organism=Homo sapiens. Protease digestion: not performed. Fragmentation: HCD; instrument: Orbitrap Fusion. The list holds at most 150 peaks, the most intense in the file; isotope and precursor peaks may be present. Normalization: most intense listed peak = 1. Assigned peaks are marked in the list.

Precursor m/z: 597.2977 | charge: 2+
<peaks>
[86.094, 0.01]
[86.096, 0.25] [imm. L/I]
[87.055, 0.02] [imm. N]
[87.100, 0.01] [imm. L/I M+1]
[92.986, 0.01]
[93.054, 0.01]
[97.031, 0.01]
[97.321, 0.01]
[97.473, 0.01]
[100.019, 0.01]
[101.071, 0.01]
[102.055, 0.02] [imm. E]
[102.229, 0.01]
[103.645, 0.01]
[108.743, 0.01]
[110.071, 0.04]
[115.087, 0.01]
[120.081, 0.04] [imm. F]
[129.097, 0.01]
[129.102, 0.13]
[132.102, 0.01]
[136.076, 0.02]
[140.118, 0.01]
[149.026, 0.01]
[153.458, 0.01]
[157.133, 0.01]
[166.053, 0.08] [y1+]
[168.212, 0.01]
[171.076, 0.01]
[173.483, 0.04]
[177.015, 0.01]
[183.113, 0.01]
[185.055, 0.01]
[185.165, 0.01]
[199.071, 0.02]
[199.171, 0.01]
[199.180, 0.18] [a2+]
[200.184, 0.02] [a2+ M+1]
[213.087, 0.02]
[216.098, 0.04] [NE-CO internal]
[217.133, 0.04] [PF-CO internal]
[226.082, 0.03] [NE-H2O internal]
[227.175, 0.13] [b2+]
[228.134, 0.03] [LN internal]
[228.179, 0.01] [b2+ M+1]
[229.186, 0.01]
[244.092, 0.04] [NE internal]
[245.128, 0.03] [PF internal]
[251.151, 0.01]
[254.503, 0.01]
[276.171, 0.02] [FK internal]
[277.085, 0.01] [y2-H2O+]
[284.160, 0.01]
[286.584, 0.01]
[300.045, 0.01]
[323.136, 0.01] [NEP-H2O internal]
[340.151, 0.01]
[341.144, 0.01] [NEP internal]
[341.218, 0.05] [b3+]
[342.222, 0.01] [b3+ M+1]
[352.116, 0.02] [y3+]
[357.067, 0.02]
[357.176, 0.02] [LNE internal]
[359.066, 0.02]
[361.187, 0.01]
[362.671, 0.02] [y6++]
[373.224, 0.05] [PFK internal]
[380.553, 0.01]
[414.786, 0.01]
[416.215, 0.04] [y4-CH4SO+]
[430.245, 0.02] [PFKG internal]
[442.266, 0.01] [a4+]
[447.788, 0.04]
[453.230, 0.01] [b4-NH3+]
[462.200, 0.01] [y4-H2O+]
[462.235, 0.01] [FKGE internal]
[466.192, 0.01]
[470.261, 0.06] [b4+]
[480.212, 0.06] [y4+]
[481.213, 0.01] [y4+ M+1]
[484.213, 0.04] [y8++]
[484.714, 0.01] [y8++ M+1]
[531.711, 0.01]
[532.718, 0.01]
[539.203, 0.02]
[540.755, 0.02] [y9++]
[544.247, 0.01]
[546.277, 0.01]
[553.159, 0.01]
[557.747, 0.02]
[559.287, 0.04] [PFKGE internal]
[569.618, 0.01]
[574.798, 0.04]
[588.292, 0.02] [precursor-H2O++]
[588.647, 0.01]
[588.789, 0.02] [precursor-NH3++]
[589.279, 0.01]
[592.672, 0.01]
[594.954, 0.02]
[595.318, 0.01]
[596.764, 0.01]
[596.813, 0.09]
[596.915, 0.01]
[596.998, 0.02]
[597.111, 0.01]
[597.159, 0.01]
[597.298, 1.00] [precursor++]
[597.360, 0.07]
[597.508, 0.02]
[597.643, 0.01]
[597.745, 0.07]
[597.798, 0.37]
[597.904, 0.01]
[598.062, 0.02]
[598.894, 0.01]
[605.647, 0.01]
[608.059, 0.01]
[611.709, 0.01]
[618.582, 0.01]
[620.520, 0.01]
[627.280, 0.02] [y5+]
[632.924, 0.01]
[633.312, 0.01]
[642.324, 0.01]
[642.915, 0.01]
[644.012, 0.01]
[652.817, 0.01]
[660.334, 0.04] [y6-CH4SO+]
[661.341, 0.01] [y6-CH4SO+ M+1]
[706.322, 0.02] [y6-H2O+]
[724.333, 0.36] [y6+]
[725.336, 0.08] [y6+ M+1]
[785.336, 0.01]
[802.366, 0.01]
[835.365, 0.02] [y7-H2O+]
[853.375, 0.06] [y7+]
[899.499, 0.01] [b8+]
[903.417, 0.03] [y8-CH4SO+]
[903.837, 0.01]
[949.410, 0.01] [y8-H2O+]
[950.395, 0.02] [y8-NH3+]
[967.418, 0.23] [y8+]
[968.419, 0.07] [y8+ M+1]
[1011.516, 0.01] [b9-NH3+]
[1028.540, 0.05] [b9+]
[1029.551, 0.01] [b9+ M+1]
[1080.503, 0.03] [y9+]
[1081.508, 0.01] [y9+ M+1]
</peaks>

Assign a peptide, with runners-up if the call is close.
ILNEPFKGEM(ox)
How sure: high, 99%
Close rivals: n/a

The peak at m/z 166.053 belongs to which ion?
Assignment for m/z 166.053: y1+, i.e. the last residue (M), charge 1+.

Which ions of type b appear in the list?
b2, b3, b4, b8 and b9.

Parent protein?
Chromodomain-helicase-DNA-binding protein 4 (CHD4, Q14839), residues 1760 to 1769.

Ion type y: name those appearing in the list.
y1, y3, y4, y5, y6, y7, y8 and y9.